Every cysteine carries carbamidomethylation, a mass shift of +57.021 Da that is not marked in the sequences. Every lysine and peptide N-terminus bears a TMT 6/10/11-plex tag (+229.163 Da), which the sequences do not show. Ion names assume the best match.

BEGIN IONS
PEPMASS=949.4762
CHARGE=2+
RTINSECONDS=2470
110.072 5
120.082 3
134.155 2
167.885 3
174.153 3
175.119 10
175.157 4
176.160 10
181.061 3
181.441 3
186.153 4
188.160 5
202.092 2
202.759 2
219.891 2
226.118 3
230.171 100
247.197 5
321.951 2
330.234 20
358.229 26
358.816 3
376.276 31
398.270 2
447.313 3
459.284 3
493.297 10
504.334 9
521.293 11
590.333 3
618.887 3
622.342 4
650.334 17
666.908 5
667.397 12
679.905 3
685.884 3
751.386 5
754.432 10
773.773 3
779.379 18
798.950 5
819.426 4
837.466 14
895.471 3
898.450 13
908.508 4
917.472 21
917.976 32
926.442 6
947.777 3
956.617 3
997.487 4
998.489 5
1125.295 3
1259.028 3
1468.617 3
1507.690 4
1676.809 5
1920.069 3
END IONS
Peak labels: 376.28 -> y(1) +K | 504.33 -> y(2) +Q | 667.40 -> y(3) +Y | 754.43 -> y(4) +S | 358.23 -> b(1) +Q | 521.29 -> b(2) +Y | 650.33 -> b(3) +E | 779.38 -> b(4) +E | 926.44 -> b(5) +F | 997.49 -> b(6) +A | 837.47 -> y(5)-CH4SO | 908.51 -> y(6)-CH4SO | 330.23 -> a(1) | 493.30 -> a(2) | 622.34 -> a(3) | 751.39 -> a(4) | 898.45 -> a(5) | 917.47 -> prec-CH4SO^2+ | 120.08 -> imm F | 230.17 -> whole tag | 917.98 -> prec-CH4SO^2+ isotope | 998.49 -> b(6) isotope
Candidate: QYEEFAM[Oxidation]SYQK [confident]
Modified residues: oxidation on M7 | Molecular formula: C80[13C]8H130N16[15N]2O26S | Mass error: +2.4 ppm | Bonds covered: 10 of 10 | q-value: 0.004 | From protein: Regulator of nonsense transcripts 2 (Upf2, A2AT37) | Taxon: Mus musculus | Neutral mass: 1896.938 Da

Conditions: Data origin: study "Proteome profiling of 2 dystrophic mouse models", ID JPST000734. Taxonomy: Mus musculus. Experimental condition: strain: C57BL/6 background; material: tibialis anterior muscle; health: mixed: healthy and Duchenne muscular dystrophy models; time: 16 weeks of age; multiplexed genotypes: wild type, mdx, mdx52 (3 mice each); fraction: IEF fraction 51. Digestion of the proteins employed trypsin. Acquisition: HCD on Q Exactive.